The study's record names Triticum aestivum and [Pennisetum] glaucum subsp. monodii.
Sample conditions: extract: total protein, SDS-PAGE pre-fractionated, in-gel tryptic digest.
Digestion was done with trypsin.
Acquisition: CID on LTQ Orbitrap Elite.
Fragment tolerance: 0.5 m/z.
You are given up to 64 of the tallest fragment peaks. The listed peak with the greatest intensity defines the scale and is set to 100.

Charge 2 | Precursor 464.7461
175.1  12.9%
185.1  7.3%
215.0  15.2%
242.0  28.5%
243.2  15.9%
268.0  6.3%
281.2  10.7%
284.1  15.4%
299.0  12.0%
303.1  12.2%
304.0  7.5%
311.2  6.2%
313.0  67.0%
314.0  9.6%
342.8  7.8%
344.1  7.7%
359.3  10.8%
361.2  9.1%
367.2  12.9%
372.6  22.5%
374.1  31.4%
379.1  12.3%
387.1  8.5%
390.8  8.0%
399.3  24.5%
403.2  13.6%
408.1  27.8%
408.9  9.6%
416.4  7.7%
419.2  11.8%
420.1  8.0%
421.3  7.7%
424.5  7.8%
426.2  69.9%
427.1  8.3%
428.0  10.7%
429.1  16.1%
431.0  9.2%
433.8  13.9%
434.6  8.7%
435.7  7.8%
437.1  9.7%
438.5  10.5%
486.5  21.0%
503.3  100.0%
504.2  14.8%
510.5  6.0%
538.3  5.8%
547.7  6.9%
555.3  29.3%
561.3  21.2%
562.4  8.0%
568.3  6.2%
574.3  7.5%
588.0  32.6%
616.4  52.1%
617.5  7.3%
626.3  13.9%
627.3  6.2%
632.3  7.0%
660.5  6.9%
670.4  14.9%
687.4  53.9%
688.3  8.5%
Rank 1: (ac)-AQAIEAQR
Certainty: 50%
Other candidates: (ac)-AQALEAQR, 50%
I/L variants: identical fragment masses.
Identified fragments for the leading candidate: [(175.1, "y1"), (242.0, "b2"), (303.1, "y2"), (313.0, "b3"), (374.1, "y3"), (426.2, "b4"), (427.1, "b4 M+1"), (503.3, "y4"), (504.2, "y4 M+1"), (538.3, "b5-NH3"), (555.3, "b5"), (616.4, "y5"), (617.5, "y5 M+1"), (626.3, "b6"), (627.3, "b6 M+1"), (670.4, "y6-NH3"), (687.4, "y6"), (688.3, "y6 M+1")]